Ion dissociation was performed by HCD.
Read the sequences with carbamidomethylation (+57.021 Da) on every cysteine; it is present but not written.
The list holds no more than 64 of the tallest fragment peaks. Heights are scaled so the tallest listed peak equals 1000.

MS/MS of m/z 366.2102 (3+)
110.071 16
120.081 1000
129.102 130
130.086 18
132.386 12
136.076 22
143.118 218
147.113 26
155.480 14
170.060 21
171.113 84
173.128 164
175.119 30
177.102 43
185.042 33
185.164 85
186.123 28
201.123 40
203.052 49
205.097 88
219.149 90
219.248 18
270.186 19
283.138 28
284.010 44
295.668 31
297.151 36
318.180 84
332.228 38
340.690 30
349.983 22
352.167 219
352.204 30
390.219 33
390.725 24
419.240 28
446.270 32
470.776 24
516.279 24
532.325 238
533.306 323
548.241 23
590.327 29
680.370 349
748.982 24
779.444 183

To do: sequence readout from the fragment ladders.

A neutral mass of 1095.609 Da follows from the precursor at m/z 366.2102 with charge 3+.

For the y series, read from the C-terminus and start from water plus a proton (19.018):
y1 147.113: +128.095 = K
y3 332.228: +185.115 = a gap (could be G + K, in either order)
y4 446.270: +114.042 = N
y5 533.306: +87.036 = S
y6 680.370: +147.064 = F
y7 779.444: +99.074 = V
Last y ion to whole peptide (MH+): 317.17 = a gap (residues unknown)

Start at 1.007 (a proton) and follow the b series from the N-terminus:
b2 205.097: +204.090 = a gap (could be F + G, in either order)
b3 318.180: +113.083 = L/I

From these steps alone: [204.090 Da]LVFSN[185.115 Da]K. Mass does not tell L from I, so L stands for either.

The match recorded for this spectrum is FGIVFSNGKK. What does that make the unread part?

- FG: calculated 204.090, observed 204.090
- GK: calculated 185.116, observed 185.115
The peptide's calculated mass is 1095.608 Da.

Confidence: 0.99
Peaks accounted for: 120.081 = imm(F) | 129.102 = y1-H2O | 130.086 = y1-NH3 | 143.118 = internal GI-CO | 147.113 = y1 | 171.113 = internal GI | 177.102 = a2 | 186.123 = internal GK | 205.097 = b2 | 318.180 = b3 | 332.228 = y3 | 340.690 = y6(2+) | 390.219 = y7(2+) | 446.270 = y4 | 516.279 = y5-NH3 | 533.306 = y5 | 680.370 = y6 | 779.444 = y7